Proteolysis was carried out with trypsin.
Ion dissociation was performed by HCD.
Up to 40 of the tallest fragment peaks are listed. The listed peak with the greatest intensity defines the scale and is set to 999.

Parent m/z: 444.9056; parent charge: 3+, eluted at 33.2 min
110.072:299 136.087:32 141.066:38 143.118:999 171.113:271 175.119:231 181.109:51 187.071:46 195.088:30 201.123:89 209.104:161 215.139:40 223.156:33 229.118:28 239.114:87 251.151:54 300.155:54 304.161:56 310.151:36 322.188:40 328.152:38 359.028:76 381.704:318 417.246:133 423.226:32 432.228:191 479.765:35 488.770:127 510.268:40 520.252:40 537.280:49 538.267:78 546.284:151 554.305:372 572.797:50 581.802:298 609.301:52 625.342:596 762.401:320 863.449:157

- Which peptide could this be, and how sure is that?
  GLAN(deam)LTHAHLER, probability 99%

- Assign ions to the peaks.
  m/z 175.12: y1
m/z 304.16: y2
m/z 417.25: y3
m/z 554.31: y4
m/z 625.34: y5
m/z 762.40: y6
m/z 381.70: y6 2+
m/z 863.45: y7
m/z 432.23: y7 2+
m/z 488.77: y8 2+
m/z 546.28: y9 2+
m/z 581.80: y10 2+
m/z 171.11: b2
m/z 537.28: y4-NH3
m/z 423.23: y7-H2O 2+
m/z 479.77: y8-H2O 2+
m/z 572.80: y10-H2O 2+
m/z 143.12: a2
m/z 181.11: int HA-CO
m/z 187.07: int AN(deam)
m/z 201.12: int N(deam)L-CO
m/z 209.10: int HA
m/z 215.14: int LT
m/z 223.16: int HL-CO
m/z 229.12: int N(deam)L
m/z 239.11: int TH
m/z 251.15: int HL
m/z 300.16: int LAN(deam)
m/z 310.15: int THA
m/z 322.19: int AHL
m/z 110.07: H immonium

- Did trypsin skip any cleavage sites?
  None were missed.